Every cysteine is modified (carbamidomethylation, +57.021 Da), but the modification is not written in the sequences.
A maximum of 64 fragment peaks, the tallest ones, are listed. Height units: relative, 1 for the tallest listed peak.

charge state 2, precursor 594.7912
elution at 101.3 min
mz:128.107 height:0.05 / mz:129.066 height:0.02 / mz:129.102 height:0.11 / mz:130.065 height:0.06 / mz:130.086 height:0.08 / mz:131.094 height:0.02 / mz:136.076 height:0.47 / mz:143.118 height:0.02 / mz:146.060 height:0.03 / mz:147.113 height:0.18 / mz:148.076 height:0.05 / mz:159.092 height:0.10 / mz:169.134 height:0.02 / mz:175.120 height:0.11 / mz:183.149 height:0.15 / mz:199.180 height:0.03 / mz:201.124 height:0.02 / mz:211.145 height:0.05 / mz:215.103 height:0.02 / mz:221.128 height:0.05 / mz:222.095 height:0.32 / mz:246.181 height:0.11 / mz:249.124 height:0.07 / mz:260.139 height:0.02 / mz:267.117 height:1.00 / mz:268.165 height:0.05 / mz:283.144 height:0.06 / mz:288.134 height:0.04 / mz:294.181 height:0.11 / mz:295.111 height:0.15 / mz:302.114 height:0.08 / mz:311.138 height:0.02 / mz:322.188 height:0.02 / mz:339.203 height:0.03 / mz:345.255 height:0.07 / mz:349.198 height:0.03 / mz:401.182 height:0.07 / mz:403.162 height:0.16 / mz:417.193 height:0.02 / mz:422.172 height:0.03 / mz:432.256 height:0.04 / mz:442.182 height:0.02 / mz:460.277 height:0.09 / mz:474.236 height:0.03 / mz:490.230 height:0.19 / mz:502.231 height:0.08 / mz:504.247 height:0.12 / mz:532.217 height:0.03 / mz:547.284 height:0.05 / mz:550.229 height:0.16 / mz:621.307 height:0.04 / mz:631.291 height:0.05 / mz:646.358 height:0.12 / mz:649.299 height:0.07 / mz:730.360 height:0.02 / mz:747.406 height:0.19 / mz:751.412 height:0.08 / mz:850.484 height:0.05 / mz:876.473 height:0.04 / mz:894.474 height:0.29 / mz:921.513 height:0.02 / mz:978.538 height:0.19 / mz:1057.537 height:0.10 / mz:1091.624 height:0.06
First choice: MYFTWDVVK
Confidence in the match: almost certain, 99%
Elemental formula: C58H81N11O14S; Error: -0.6 ppm; Matched intensity: 62%; Cleavages seen: 7 of 8; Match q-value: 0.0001; Order taken from the database: D6-V7
Peak labels: 147.11 [y1 +K], 246.18 [y2 +V], 460.28 [y4 +DV], 646.36 [y5 +W], 747.41 [y6 +T], 894.47 [y7 +F], 1057.54 [y8 +Y], 295.11 [b2 +MY], 442.18 [b3 +F], 129.10 [y1-H2O], 130.09 [y1-NH3], 267.12 [a2], 215.10 [int DV], 221.13 [int FT-CO], 249.12 [int FT], 260.14 [int TW-CO], 283.14 [int YF-CO], 288.13 [int TW], 302.11 [int WD], 311.14 [int YF], 401.18 [int WDV], 403.16 [int TWD], 502.23 [int TWDV], 550.23 [int FTWD], 136.08 [Y immonium], 159.09 [W immonium]

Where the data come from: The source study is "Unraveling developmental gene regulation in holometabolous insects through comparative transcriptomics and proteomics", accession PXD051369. Derived from Bombyx mori. Recorded for this sample: material: whole animal; time: egg, freshly laid (white); stage: egg. Cleavage enzyme: trypsin. The instrument in this experiment was Orbitrap Exploris 480; ions were fragmented by HCD.